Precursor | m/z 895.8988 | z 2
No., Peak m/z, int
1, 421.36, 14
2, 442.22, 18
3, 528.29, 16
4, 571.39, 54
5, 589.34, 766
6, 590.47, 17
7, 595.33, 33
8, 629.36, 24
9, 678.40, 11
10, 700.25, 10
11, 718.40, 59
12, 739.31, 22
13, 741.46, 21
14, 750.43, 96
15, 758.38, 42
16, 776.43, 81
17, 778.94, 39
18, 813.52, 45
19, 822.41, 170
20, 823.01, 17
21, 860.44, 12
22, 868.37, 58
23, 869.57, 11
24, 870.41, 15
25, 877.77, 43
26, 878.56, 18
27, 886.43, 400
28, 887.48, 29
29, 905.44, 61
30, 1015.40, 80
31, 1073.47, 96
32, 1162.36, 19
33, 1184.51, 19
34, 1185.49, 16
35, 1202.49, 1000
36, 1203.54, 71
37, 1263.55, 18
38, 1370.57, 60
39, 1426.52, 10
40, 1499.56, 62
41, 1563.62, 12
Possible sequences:
1. NIHYTFEPAEPAEGSE (near certain, 99%)
Modifications: none; Formula: C79H111N19O29; Calculated mass: 1789.7795 Da; Precursor neutral mass: 1789.783 Da
Marked peaks: 589.34 [y6], 718.40 [y7], 886.43 [y9], 1015.40 [y10], 528.29 [b4], 629.36 [b5], 776.43 [b6], 905.44 [b7], 1073.47 [b9], 1202.49 [b10], 1370.57 [b12], 1499.56 [b13], 750.43 [b13^2+], 778.94 [b14^2+], 822.41 [b15^2+], 571.39 [y6-H2O], 868.37 [y9-H2O], 758.38 [b6-H2O], 590.47 [y6 isotope], 1203.54 [b10 isotope]

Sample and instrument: Organism(s): Magallana gigas. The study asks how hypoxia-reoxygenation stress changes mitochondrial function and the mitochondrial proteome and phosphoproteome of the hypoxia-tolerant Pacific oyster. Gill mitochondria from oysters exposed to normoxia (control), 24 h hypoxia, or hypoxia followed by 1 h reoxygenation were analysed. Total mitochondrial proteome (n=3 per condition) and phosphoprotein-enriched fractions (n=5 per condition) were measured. Sample details: material: gill mitochondria. The peptides result from digestion with trypsin. For these spectra the fragmentation method was CID. Fragments were measured at unit resolution, so match them within 0.5 m/z.